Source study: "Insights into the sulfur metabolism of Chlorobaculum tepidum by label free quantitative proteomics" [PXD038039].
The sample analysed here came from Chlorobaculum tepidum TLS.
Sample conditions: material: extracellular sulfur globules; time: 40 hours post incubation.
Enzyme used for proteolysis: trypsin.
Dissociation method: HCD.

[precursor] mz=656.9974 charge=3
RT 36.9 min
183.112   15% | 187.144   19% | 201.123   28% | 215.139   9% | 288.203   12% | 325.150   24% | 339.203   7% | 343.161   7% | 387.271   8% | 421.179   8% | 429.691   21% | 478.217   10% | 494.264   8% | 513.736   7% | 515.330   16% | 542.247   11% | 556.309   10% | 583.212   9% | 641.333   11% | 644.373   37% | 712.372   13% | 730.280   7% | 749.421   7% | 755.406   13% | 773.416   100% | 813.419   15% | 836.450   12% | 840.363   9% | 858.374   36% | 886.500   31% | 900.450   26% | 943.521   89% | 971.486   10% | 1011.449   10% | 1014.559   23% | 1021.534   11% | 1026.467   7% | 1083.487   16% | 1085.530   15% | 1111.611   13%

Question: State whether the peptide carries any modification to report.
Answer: No reportable modification.

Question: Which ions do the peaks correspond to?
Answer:
773.416,y6
943.521,y8
644.373,y5
858.374,b7
886.500,y7
1014.559,y9
429.691,b7++
1083.487,b10
515.330,y4
1111.611,y10
755.406,y6-H2O
288.203,y2
542.247,b10++
478.217,b8++
556.309,y10++
840.363,b7-H2O
387.271,y3
421.179,b7-NH3++
339.203,internal PAGL
1026.467,b9
513.736,b9++

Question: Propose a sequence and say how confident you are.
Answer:
1. KFHESNDPAGLEEQVLR (0.99)
Probably co-isolated: EVNASTAFSM(+15.99)IK [z=2] - b3 343.161, y4 494.264, y5 641.333, y6 712.372, y7 813.419, y8 900.450, y9 971.486, y10 1085.530